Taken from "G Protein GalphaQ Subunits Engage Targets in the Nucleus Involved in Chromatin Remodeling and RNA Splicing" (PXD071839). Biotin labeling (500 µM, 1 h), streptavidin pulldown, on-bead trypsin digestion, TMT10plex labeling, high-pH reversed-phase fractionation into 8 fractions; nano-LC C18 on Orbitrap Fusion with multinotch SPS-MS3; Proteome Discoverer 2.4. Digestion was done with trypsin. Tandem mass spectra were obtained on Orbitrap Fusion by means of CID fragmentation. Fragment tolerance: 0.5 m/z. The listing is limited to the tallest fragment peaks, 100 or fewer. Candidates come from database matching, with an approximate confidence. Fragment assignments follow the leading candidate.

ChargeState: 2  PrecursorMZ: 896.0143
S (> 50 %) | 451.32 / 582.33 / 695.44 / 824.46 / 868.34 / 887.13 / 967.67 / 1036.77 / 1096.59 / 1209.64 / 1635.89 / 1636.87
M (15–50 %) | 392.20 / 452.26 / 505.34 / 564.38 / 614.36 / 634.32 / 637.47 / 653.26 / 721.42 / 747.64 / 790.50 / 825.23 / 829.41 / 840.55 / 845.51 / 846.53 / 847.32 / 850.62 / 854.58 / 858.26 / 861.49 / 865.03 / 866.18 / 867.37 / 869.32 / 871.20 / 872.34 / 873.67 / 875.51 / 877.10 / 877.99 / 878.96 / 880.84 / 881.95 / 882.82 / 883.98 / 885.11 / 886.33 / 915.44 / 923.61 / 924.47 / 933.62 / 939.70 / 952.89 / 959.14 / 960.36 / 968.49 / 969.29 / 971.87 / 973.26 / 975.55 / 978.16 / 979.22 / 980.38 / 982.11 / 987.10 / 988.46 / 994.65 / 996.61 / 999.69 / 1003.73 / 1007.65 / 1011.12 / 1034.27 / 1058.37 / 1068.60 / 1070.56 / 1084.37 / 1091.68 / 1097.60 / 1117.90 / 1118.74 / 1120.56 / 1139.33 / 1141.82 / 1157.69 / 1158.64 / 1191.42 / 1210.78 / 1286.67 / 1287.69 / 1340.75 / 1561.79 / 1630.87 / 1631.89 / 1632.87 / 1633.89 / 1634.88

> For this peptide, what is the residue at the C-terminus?
K = lysine.

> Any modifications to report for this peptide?
Yes, record a TMTpro tag on the N-terminus and a TMTpro tag on K10.

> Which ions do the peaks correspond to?
451.32	y1
582.33	y2
695.44	y3
824.46	y4
923.61	y5
1070.56	y6
1157.69	y7
1286.67	y8
392.20	b1
505.34	b2
634.32	b3
721.42	b4
868.34	b5
967.67	b6
1096.59	b7
1209.64	b8
1340.75	b9
564.38	y2-H2O
1068.60	a7
887.13	precursor-H2O²⁺
452.26	y1 iso1
869.32	b5 iso1
924.47	y5 iso1
968.49	b6 iso1
1097.60	b7 iso1
1158.64	y7 iso1
1210.78	b8 iso1
1287.69	y8 iso1

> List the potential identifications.
1. [TMTpro]-SLESFVELMK[TMTpro] (0.99)